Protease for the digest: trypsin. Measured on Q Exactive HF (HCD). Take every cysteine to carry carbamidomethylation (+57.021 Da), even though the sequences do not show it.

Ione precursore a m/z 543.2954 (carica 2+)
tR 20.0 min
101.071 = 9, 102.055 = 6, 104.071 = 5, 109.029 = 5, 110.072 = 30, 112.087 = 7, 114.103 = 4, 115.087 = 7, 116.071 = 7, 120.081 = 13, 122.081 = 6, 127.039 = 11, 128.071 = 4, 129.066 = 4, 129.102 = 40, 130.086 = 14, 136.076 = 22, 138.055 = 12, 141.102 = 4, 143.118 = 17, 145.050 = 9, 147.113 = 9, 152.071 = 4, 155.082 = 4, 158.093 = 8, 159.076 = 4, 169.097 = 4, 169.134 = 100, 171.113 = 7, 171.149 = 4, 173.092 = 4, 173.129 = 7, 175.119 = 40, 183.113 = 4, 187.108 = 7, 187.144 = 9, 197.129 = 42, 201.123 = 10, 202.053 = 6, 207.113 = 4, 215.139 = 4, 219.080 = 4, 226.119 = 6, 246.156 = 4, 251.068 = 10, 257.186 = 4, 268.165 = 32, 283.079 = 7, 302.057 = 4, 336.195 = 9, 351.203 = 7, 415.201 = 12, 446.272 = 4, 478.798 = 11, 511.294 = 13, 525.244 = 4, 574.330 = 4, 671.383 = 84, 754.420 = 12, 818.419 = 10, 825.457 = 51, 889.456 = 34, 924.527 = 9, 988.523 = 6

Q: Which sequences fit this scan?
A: PVAM[+15.9949]PQSLAR
Match confidence: 0.99

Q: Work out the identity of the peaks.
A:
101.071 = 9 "Q immonium", 102.055 = 6 "n/a", 104.071 = 5 "n/a", 109.029 = 5 "n/a", 110.072 = 30 "n/a", 112.087 = 7 "R-NH3 immonium", 114.103 = 4 "n/a", 115.087 = 7 "n/a", 116.071 = 7 "n/a", 120.081 = 13 "n/a", 122.081 = 6 "n/a", 127.039 = 11 "n/a", 128.071 = 4 "n/a", 129.066 = 4 "n/a", 129.102 = 40 "n/a", 130.086 = 14 "n/a", 136.076 = 22 "n/a", 138.055 = 12 "n/a", 141.102 = 4 "n/a", 143.118 = 17 "int. VA-CO", 145.050 = 9 "n/a", 147.113 = 9 "n/a", 152.071 = 4 "n/a", 155.082 = 4 "n/a", 158.093 = 8 "y1-NH3", 159.076 = 4 "n/a", 169.097 = 4 "n/a", 169.134 = 100 "a2", 171.113 = 7 "int. VA", 171.149 = 4 "n/a", 173.092 = 4 "n/a", 173.129 = 7 "int. SL-CO", 175.119 = 40 "y1", 183.113 = 4 "int. SL-H2O", 187.108 = 7 "n/a", 187.144 = 9 "n/a", 197.129 = 42 "b2", 201.123 = 10 "int. SL", 202.053 = 6 "n/a", 207.113 = 4 "n/a", 215.139 = 4 "n/a", 219.080 = 4 "int. AM[+15.9949]", 226.119 = 6 "int. PQ", 246.156 = 4 "y2", 251.068 = 10 "n/a", 257.186 = 4 "n/a", 268.165 = 32 "b3", 283.079 = 7 "n/a", 302.057 = 4 "n/a", 336.195 = 9 "y6++", 351.203 = 7 "b4-CH4SO", 415.201 = 12 "b4", 446.272 = 4 "y4", 478.798 = 11 "n/a", 511.294 = 13 "precursor-CH4SO++", 525.244 = 4 "n/a", 574.330 = 4 "y5", 671.383 = 84 "y6", 754.420 = 12 "y7-CH4SO", 818.419 = 10 "y7", 825.457 = 51 "y8-CH4SO", 889.456 = 34 "y8", 924.527 = 9 "y9-CH4SO", 988.523 = 6 "y9"

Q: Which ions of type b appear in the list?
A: b2, b3 and b4.

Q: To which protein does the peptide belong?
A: LMW-s HS1 (HARU48K, Q75ZV9, Triticum aestivum), residues 245 to 254 (other genes whose proteins hold it: 53).

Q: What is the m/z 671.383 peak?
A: m/z 671.383 is labelled y6, which refers to the last 6 residues (PQSLAR), charge 1+.